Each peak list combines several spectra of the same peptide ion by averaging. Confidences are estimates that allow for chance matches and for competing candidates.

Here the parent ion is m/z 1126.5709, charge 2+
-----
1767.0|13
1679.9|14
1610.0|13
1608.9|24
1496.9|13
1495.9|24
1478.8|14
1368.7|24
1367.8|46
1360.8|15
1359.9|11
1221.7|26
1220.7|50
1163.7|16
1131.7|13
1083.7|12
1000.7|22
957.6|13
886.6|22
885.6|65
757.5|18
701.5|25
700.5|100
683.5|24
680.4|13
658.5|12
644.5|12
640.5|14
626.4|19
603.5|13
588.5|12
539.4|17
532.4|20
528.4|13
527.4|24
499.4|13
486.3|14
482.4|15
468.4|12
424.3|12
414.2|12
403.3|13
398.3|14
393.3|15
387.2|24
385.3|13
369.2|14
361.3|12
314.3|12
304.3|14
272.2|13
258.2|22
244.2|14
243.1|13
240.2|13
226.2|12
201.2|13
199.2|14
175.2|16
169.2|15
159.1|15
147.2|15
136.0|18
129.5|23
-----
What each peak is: 700.5 -> y6 | 885.6 -> y8 or b9 | 1220.7 -> y11 | 1367.8 -> y12 | 1221.7 -> y11 isotope | 701.5 -> y6 isotope | 1368.7 -> y12 isotope | 1495.9 -> y13 | 683.5 -> y6-17 | 387.2 -> b4 | 1608.9 -> y14 | 1000.7 -> y9 | 258.2 -> b3 | 626.4 -> b7-18 | 757.5 -> b8 | 1163.7 -> y10 | 175.2 -> y1 | 393.3 -> y3 | 369.2 -> b4-18 | 1679.9 -> y15 | 486.3 -> b5 | 1478.8 -> y13-17 | 603.5 -> y5 | 1767.0 -> y16 | 1496.9 -> y13 isotope | 1610.0 -> y14 isotope | 240.2 -> b3-18 | 468.4 -> b5-18 | 644.5 -> b7
Best candidate: SGIEVSALQFGYDGQPPLFAR
Confidence: 99%
Alternatives: none
Molecular formula: C103H154N26O31 | Order not shown by the fragments: S1-I3, D13-Q15, P17-L18, F19-A20

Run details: This sample is of Zea mays origin. For these spectra the fragmentation method was HCD. The fragment scans are low resolution (about ±0.5 m/z).